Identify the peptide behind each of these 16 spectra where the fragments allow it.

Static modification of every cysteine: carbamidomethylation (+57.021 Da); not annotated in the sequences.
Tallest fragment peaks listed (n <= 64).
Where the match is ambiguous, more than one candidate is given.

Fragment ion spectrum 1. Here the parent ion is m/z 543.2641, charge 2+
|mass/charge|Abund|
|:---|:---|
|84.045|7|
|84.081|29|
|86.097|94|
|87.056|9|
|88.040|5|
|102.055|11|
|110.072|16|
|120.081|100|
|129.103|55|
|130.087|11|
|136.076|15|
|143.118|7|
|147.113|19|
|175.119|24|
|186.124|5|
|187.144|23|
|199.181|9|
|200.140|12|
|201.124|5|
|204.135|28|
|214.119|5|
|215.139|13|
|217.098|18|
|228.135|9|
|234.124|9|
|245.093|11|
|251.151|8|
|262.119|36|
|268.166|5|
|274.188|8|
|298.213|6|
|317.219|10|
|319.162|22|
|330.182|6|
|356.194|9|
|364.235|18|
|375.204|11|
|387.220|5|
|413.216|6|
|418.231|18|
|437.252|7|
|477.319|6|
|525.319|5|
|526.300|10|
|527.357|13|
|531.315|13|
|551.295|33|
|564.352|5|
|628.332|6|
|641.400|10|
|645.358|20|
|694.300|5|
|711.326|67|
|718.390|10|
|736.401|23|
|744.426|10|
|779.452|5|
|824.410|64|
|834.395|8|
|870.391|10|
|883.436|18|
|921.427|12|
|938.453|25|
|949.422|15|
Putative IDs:
  FNLCNYVR (almost certain)
Mods: only the fixed ones
Chemical formula: C48H72N14O13S
Calculated monoisotopic mass: 1084.5124 Da
Error: +1.1 ppm
Matched intensity: 49%
Fragment matches:
  86.10 imm(L/I)
  87.06 imm(N)
  120.08 imm(F)
  136.08 imm(Y)
  175.12 y1
  200.14 int. NL-CO
  228.14 int. NL
  234.12 a2
  245.09 b2-NH3
  262.12 b2
  274.19 y2
  375.20 b3
  437.25 y3
  551.30 y4
  694.30 y5-NH3
  711.33 y5
  824.41 y6
  921.43 y7-NH3
  938.45 y7

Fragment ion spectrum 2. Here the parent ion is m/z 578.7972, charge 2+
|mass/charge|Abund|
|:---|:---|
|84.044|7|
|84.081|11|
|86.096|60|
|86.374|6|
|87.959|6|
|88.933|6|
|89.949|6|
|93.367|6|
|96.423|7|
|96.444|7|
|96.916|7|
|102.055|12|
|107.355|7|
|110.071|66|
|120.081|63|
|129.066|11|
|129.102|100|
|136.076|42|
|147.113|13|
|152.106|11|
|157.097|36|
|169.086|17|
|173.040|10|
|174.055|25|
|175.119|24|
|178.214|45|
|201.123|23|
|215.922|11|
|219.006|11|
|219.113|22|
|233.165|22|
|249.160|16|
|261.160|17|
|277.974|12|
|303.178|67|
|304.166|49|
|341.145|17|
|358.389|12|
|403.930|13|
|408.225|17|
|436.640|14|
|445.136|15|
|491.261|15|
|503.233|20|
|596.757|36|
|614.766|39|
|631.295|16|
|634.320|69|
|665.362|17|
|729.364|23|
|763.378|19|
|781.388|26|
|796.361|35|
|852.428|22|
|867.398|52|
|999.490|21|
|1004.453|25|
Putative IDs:
  [Acetyl]-IFAFPENFK picked at isotope +2 (highly likely)
Mods: acetylation on the N-terminus
Chemical formula: C58H79N11O14
Calculated monoisotopic mass: 1153.5808 Da
Matched intensity: 35%
Fragment matches:
  84.04 imm(E-H2O)
  84.08 imm(K-NH3)
  86.10 imm(L/I)
  102.06 imm(E)
  120.08 imm(F)
  129.10 y1-H2O
  147.11 y1
  341.15 int. PEN
  408.23 y3
  634.32 y5
  729.36 b6-H2O
  763.38 y6-H2O
  781.39 y6
  852.43 y7
  999.49 y8

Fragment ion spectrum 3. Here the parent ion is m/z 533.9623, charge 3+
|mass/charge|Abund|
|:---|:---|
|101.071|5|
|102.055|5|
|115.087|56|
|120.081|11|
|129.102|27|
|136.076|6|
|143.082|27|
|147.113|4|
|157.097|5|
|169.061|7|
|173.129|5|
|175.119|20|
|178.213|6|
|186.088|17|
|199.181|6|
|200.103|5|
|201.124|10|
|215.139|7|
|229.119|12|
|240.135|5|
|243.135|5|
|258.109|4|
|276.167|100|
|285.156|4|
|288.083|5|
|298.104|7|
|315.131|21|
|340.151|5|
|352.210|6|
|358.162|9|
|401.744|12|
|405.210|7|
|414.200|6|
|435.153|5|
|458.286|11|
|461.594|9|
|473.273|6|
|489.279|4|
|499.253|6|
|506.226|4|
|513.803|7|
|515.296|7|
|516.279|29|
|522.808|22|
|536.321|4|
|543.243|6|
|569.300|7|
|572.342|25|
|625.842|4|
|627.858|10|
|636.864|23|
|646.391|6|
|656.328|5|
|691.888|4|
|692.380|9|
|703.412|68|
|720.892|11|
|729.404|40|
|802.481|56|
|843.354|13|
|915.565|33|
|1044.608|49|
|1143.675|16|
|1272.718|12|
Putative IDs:
  [Acetyl]-VGQEVEIVGIKETR picked at isotope +1 (almost certain)
Mods: acetylation on the N-terminus
Chemical formula: C69H119N19O24
Calculated monoisotopic mass: 1597.8675 Da
Matched intensity: 76%
Fragment matches:
  101.07 imm(Q)
  102.06 imm(E)
  129.10 int. VG-CO
  157.10 int. VG
  175.12 y1
  186.09 int. GQ
  201.12 int. EV-CO
  215.14 int. EI-CO
  229.12 int. EV
  243.14 int. EI
  258.11 int. QE
  276.17 y2
  315.13 int. GQE
  340.15 int. EVE-H2O
  352.21 y6++
  358.16 int. EVE
  401.74 y7++
  405.21 y3
  414.20 int. GQEV
  458.29 y8++
  513.80 y9-H2O++
  515.30 y4-H2O
  516.28 y4-NH3
  522.81 y9++
  572.34 y10++
  627.86 y11-H2O++
  636.86 y11++
  646.39 y5
  691.89 y12-H2O++
  692.38 y12-NH3++
  703.41 y6
  720.89 y13-NH3++
  729.40 y13++
  802.48 y7
  915.57 y8
  1044.61 y9
  1143.68 y10
  1272.72 y11

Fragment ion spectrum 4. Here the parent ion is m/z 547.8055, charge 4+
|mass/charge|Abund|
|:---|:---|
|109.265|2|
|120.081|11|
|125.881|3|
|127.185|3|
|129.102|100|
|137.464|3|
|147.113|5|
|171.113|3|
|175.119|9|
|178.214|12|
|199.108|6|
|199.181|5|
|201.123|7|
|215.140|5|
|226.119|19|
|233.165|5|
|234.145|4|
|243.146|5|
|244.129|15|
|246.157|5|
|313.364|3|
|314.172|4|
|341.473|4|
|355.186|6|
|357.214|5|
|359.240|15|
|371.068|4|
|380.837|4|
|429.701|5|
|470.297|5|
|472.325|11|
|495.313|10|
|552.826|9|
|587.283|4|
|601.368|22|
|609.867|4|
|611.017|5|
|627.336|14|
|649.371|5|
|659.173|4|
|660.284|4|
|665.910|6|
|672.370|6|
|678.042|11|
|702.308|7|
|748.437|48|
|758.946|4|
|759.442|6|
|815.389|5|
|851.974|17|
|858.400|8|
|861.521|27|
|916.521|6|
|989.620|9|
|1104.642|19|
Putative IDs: no reliable match

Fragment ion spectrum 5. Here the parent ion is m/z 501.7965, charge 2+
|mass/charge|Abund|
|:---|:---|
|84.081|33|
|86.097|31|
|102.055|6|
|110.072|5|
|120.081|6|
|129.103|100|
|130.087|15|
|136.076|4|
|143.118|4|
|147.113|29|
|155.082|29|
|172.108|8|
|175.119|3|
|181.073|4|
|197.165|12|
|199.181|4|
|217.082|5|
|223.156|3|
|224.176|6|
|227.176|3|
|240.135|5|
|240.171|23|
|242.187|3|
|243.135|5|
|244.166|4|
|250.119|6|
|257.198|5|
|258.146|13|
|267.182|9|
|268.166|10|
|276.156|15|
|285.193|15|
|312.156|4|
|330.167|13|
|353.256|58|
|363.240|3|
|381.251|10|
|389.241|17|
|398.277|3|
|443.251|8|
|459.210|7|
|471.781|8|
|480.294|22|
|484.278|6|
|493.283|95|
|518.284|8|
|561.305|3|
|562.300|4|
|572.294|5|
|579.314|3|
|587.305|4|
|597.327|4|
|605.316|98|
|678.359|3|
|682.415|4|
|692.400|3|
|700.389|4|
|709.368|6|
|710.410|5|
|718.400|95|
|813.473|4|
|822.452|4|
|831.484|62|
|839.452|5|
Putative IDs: no peptide assigned

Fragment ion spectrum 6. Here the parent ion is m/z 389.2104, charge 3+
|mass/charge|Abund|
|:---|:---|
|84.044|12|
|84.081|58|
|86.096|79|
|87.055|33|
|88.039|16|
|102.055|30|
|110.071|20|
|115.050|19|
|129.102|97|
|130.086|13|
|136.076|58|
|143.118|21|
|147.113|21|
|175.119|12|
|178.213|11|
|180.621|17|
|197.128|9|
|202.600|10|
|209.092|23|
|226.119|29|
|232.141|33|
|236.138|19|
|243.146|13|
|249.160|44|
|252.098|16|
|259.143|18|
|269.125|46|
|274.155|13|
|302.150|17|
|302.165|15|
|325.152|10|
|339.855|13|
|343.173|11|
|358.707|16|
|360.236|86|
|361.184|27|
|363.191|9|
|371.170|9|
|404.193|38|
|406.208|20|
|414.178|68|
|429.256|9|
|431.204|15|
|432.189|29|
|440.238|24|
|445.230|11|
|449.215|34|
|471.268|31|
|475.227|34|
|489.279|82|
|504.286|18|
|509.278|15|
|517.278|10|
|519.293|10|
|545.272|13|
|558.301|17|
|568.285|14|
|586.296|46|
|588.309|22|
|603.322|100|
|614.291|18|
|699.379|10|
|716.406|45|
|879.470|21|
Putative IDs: unidentified

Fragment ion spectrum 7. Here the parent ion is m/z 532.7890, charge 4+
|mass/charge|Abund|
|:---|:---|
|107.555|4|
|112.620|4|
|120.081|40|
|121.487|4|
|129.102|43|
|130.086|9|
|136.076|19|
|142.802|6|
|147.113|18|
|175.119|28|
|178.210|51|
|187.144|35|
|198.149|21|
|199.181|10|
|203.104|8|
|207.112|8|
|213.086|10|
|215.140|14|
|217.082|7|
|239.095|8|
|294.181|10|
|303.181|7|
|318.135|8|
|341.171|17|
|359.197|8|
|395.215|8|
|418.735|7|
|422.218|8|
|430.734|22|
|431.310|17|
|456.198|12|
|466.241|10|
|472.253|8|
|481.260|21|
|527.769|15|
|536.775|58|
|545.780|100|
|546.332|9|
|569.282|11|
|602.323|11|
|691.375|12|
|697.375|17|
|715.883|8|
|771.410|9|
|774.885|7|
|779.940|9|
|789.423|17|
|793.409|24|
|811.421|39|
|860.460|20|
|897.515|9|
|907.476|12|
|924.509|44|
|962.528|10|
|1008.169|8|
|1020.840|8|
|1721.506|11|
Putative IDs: unidentified

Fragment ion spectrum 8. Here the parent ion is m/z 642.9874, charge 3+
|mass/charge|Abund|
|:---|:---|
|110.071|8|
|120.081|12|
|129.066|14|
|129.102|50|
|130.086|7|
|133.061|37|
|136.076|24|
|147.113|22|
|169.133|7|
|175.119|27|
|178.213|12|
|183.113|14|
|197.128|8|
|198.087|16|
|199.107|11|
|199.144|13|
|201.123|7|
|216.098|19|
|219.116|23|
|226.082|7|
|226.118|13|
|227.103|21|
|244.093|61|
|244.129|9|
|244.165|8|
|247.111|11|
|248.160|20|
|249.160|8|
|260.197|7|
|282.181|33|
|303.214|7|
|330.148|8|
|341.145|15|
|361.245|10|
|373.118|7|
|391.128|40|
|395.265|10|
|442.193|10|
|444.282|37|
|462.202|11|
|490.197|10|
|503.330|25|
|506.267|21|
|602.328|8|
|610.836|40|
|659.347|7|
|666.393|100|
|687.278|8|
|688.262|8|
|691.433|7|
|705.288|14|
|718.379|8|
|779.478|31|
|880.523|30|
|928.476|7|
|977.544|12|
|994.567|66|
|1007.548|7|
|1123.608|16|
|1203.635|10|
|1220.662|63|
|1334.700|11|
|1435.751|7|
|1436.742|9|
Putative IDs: unknown

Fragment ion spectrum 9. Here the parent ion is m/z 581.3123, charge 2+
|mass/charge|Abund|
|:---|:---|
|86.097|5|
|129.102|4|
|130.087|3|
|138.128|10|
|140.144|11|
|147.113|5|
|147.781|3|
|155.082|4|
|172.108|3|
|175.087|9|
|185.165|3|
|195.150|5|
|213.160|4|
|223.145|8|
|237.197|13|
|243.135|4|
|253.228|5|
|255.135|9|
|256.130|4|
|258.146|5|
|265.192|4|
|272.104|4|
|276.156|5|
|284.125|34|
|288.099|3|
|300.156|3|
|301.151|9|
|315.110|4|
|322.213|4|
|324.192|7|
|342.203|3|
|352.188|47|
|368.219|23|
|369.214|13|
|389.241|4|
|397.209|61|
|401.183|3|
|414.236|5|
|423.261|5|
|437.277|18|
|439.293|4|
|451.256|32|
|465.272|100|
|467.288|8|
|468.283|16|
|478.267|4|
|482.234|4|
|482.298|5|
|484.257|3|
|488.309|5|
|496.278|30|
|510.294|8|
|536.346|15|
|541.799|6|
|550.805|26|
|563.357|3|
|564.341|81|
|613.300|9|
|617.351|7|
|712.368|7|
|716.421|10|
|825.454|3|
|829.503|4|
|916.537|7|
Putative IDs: unknown

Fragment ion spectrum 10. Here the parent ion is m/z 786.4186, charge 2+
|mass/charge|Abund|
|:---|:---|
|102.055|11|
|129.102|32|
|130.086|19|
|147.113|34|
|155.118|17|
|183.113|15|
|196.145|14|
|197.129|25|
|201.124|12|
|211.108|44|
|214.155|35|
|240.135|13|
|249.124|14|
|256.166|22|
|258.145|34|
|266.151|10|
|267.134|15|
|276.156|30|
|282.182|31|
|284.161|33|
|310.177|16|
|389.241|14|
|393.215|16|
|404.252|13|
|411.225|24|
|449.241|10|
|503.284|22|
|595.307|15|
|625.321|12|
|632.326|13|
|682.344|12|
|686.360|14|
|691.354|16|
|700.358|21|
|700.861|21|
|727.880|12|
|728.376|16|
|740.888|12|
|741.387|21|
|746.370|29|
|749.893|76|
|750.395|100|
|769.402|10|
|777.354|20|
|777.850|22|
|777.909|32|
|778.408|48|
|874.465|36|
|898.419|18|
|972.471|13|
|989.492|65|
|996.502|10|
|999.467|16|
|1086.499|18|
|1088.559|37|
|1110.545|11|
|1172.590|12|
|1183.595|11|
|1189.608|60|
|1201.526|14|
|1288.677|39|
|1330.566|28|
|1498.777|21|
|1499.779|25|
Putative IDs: none found

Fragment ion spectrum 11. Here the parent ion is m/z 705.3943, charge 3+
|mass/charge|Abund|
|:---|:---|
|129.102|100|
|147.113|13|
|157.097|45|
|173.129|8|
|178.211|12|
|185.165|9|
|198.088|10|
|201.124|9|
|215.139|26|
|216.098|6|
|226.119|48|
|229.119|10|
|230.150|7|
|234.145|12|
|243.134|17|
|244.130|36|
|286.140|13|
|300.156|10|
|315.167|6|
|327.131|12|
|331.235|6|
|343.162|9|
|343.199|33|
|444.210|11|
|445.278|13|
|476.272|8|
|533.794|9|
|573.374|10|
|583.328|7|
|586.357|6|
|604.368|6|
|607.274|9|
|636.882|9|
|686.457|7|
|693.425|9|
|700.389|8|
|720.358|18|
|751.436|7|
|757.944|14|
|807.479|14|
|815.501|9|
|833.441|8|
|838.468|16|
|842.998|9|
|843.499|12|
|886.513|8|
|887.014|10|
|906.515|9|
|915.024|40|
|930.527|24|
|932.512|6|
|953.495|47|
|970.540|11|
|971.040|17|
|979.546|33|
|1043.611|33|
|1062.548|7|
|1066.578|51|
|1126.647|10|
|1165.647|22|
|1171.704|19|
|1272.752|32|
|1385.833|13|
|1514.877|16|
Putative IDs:
  [Acetyl]-LEGSAVEITKLDEIKNALK picked at isotope +1 (almost certain)
Mods: acetylation on the N-terminus
Chemical formula: C93H161N23O32
Calculated monoisotopic mass: 2112.1678 Da
Matched intensity: 51%
Fragment matches:
  129.10 y1-H2O
  147.11 y1
  198.09 int. GSA-H2O
  216.10 int. GSA
  300.16 int. AVE
  315.17 int. GSAV
  331.24 y3
  445.28 y4
  573.37 y5
  583.33 b11-H2O++
  586.36 y10++
  636.88 y11++
  686.46 y6
  693.43 y12++
  757.94 y13++
  807.48 y14++
  815.50 y7
  843.00 y15++
  843.50 y15++ M+1
  886.51 y16++
  887.01 y16++ M+1
  906.52 y17-NH3++
  915.02 y17++
  930.53 y8
  970.54 y18-H2O++
  971.04 y18-NH3++
  979.55 y18++
  1043.61 y9
  1165.65 b11-H2O
  1171.70 y10
  1272.75 y11
  1385.83 y12
  1514.88 y13

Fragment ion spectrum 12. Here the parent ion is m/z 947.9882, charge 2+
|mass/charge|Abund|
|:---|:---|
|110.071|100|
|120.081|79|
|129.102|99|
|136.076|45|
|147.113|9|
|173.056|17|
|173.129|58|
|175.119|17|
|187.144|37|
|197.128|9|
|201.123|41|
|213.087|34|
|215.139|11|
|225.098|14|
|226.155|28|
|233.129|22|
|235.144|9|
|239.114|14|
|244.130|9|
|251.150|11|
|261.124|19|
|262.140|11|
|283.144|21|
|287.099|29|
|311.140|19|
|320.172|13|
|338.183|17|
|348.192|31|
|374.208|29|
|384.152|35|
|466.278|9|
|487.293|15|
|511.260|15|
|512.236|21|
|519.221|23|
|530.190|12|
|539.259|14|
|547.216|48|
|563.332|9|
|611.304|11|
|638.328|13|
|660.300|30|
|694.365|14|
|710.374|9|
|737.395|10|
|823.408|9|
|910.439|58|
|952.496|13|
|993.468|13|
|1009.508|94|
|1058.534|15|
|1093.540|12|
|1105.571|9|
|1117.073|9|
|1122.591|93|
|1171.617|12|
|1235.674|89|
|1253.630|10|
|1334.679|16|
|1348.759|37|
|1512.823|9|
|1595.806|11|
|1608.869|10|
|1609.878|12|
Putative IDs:
  [Acetyl]-EN[Deamidated]PYLLIVSENGYGKR (almost certain)
Mods: acetylation on the N-terminus and deamidation on N2
Chemical formula: C85H131N21O28
Calculated monoisotopic mass: 1893.9472 Da
Error: +7.7 ppm
Matched intensity: 32%
Fragment matches:
  136.08 imm(Y)
  175.12 y1
  374.21 int. PYL
  487.29 int. PYLL
  694.37 y6
  823.41 y7
  910.44 y8
  1009.51 y9
  1105.57 y10-NH3
  1122.59 y10
  1235.67 y11
  1348.76 y12
  1608.87 y14
  1609.88 y14 M+1

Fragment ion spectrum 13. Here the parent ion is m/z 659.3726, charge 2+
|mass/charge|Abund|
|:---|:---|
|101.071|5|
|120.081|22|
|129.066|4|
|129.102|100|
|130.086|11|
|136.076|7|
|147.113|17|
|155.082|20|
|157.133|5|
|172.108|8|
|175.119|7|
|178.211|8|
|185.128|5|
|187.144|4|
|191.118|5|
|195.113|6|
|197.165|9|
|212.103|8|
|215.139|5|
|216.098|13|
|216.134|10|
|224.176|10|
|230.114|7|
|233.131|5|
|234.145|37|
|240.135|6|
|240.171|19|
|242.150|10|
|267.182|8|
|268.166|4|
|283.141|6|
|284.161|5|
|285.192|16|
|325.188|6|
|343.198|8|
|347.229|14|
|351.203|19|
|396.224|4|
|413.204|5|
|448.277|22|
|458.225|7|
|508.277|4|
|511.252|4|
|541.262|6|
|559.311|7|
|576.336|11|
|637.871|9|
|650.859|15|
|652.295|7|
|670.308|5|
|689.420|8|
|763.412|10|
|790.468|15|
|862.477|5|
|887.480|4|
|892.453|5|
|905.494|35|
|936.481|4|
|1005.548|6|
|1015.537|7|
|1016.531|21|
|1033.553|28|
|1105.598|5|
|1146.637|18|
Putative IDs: no reliable match

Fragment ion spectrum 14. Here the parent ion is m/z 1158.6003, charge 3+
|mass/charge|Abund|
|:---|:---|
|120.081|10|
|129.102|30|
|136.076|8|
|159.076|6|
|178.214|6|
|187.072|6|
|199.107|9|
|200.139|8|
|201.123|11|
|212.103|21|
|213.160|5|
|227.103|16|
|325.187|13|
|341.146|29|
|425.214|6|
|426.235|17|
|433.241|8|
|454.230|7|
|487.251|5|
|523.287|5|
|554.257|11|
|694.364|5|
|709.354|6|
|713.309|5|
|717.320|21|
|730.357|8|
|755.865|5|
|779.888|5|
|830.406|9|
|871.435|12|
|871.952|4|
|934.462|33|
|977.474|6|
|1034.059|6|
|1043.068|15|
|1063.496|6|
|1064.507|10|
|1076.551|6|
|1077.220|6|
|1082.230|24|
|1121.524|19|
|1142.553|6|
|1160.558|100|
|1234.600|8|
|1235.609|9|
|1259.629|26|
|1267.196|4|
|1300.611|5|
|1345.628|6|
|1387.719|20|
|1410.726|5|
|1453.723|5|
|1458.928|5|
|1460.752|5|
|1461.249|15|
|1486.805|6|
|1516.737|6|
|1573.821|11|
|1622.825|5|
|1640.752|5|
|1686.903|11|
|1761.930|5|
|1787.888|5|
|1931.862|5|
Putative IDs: not identified

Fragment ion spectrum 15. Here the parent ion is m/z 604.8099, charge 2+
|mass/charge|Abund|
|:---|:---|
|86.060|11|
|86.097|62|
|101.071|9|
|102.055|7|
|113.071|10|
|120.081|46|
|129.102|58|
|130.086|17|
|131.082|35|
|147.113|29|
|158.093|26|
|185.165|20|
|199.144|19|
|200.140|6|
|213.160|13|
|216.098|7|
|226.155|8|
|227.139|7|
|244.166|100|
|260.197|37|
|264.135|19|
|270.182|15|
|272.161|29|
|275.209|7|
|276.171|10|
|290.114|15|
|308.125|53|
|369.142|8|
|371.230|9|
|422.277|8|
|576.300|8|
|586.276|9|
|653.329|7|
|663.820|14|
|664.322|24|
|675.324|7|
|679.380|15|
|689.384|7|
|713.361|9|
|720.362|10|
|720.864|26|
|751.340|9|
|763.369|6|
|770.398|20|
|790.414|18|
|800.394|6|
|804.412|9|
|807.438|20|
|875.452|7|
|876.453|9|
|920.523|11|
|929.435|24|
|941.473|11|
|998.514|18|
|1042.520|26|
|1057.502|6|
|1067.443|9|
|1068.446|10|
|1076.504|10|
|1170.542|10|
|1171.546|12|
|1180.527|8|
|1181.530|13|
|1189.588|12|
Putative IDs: no reliable match

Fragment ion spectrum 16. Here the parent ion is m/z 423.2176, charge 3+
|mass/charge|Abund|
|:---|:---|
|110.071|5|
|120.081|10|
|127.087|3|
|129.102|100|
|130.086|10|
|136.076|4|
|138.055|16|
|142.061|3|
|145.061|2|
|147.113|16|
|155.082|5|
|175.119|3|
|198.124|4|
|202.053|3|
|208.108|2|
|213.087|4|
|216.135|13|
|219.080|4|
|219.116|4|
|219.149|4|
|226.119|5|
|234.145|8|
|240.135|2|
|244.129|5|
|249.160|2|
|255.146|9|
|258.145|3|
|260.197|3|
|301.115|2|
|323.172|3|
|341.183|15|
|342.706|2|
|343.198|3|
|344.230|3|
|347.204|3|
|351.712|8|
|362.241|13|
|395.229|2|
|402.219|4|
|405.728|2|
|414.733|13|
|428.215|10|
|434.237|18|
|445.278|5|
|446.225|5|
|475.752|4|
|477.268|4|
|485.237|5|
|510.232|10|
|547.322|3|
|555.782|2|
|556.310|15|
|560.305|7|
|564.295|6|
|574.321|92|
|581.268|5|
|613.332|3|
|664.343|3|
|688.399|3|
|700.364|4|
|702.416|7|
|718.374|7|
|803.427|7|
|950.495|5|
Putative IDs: none found

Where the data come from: The biological material was derived from Borreliella burgdorferi.